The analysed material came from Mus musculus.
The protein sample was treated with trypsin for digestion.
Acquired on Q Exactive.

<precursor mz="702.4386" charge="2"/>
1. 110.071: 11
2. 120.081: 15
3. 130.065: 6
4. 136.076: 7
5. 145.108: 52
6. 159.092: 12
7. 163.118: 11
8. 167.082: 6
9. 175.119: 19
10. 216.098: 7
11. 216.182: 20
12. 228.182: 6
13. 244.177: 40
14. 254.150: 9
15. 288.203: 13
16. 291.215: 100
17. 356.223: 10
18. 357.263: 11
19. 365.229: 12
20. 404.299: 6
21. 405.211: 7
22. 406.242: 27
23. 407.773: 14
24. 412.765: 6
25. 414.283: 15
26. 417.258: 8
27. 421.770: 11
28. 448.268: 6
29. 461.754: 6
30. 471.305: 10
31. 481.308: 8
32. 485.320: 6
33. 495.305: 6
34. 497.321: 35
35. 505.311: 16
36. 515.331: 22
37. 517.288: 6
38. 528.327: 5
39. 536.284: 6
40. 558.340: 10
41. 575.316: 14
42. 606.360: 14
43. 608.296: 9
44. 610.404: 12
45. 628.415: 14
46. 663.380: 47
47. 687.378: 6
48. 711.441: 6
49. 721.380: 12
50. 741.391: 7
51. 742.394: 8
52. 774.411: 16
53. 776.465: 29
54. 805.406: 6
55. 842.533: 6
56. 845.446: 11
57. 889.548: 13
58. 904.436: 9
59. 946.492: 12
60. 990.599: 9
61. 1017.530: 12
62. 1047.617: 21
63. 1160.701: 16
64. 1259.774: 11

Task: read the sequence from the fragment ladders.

Precursor record: m/z 702.4386 | charge 2+ | neutral mass 1402.863 Da.

The y series is read from the C-terminus and starts from water plus a proton (19.018):
y1 291.215: +272.197 = K(+144.10)
y2 406.242: +115.027 = D
y3 505.311: +99.069 = V
y4 606.360: +101.049 = T
y5 663.380: +57.020 = G
y6 776.465: +113.085 = L/I
y7 889.548: +113.083 = L/I
y8 990.599: +101.051 = T
y9 1047.617: +57.018 = G
y10 1160.701: +113.084 = L/I
The last y ion falls 243.17 short of MH+, which corresponds to V with the terminal +144.10

b series, read from the N-terminus, starting from a proton (1.007):
b1 244.177: +243.170 = V with the terminal +144.10
b2 357.263: +113.086 = L/I
b3 414.283: +57.020 = G
b4 515.331: +101.048 = T
b5 628.415: +113.084 = L/I

[iTRAQ4plex]-VIGTLLGTVDK[iTRAQ4plex] is the matched peptide, and its calculated mass is 1402.864 Da. The mass differences alone cannot distinguish L from I.

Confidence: very high, 99%
Marked peaks:
mz,ion
145.108,intact tag
216.182,a1
244.177,b1
291.215,y1
357.263,b2
406.242,y2
414.283,b3
497.321,b4-H2O
505.311,y3
515.331,b4
606.360,y4
610.404,b5-H2O
628.415,b5
663.380,y5
776.465,y6
889.548,y7
990.599,y8
1047.617,y9
1160.701,y10